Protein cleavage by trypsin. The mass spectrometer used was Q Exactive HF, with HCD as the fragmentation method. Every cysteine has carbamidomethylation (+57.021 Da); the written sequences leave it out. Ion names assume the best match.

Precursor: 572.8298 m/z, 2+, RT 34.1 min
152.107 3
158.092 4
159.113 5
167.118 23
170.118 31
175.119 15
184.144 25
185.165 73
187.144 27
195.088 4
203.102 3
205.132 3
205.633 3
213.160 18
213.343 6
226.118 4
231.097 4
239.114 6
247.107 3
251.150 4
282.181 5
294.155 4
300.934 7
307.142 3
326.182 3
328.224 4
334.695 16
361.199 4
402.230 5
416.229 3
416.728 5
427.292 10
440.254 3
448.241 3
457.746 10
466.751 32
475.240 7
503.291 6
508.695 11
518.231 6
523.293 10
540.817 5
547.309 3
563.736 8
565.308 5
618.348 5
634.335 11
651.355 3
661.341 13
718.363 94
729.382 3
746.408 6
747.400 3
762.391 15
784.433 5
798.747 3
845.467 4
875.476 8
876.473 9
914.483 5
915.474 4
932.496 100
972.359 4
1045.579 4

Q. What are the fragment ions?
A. 158.09 y_1-NH3, 175.12 y_1, 185.17 a_2, 213.16 b_2, 328.22 int IK[+86.0368], 361.20 y_2, 427.29 b_3, 457.75 y_7-H2O^2+, 466.75 y_7^2+, 475.24 y_3, 523.29 y_8^2+, 661.34 y_5, 718.36 y_6, 914.48 y_7-H2O, 915.47 y_7-NH3, 932.50 y_7, 1045.58 y_8

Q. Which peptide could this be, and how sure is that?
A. VIK[+86.0368]GSVNWR
Certainty: 90%

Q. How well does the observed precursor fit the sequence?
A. The expected m/z is 572.8273, making the error +4.4 ppm.

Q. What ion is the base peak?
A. The signal at m/z 932.496 corresponds to y_7, namely the last 7 residues (KGSVNWR), charge 1+.